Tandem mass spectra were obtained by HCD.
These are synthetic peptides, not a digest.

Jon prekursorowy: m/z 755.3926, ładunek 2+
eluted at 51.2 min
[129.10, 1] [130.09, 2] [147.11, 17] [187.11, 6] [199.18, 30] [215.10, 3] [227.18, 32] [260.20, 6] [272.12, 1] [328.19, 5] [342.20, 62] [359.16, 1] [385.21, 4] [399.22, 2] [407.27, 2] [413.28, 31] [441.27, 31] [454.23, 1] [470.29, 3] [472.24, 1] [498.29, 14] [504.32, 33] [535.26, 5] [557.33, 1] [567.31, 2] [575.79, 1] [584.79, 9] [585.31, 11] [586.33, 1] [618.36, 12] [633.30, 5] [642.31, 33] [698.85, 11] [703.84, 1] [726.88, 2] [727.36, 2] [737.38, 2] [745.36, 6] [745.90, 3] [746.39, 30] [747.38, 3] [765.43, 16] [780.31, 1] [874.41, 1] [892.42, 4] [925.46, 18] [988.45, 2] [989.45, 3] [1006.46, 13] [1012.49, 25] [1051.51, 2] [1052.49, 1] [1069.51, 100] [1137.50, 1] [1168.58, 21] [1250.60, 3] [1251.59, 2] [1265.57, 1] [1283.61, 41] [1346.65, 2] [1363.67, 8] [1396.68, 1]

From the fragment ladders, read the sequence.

The 2+ precursor at m/z 755.3926 corresponds to a neutral mass of 1508.771 Da.

y series from the C-terminal end, starting value H2O + H+ (19.018):
y1 147.11: +128.09 = K
y2 260.20: +113.09 = L/I
y3 407.27: +147.07 = F
y4 504.32: +97.05 = P
y5 618.36: +114.04 = N
y6 765.43: +147.07 = F
y7 925.46: +160.03 = C(+57.02)
y8 1012.49: +87.03 = S
y9 1069.51: +57.02 = G
y10 1168.58: +99.07 = V
y11 1283.61: +115.03 = D
Spacing between the final y ion and MH+: 226.17 = a mass that would fit L/I + L/I

b ladder, read from the N-terminal end, beginning with a proton (1.007):
b2 227.18: +226.17 = a mass that would fit L/I + L/I
b3 342.20: +115.02 = D
b4 441.27: +99.07 = V
b5 498.29: +57.02 = G
b7 745.36: +247.07 = perhaps C(+57.02) + S (order unknown)
b8 892.42: +147.06 = F
b9 1006.46: +114.04 = N
b? 1363.67: +357.21 = unidentified residues
From the last b ion up to MH+ less water: 128.10 = K

Together the steps give (226.17 Da)DVGSC(+57.02)FNPFLK, with each open stretch written as its mass. L = Leu or Ile.

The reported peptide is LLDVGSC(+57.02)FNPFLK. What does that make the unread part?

226.17 = LL (calculated 226.168)
Total: 1508.770 Da calculated, 1508.771 Da from the precursor.

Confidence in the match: 0.99
Identified fragments: 1069.51: y9; 342.20: b3; 1283.61: y11; 504.32: y4; 642.31: y11++; 227.18: b2; 441.27: b4; 413.28: a4; 199.18: a2; 746.39: prec-H2O++; 1012.49: y8; 1168.58: y10; 925.46: y7; 147.11: y1; 765.43: y6; 498.29: b5; 1006.46: b9; 618.36: y5; 698.85: y12++; 584.79: y10++; 1363.67: b12; 260.20: y2; 745.36: b7; 187.11: int. DV-CO; 535.26: y9++; 633.30: y11-H2O++; 328.19: int. LDV; 385.21: int. LDVG; 892.42: b8; 215.10: int. DV; 470.29: a5; 989.45: b9-NH3; 407.27: y3; 567.31: b6-H2O; 1051.51: y9-H2O; 130.09: y1-NH3; 1346.65: b12-NH3; 988.45: b9-H2O; 359.16: int. DVGS; 874.41: b8-H2O; 1052.49: y9-NH3; 575.79: y10-H2O++; 129.10: y1-H2O; 272.12: int. DVG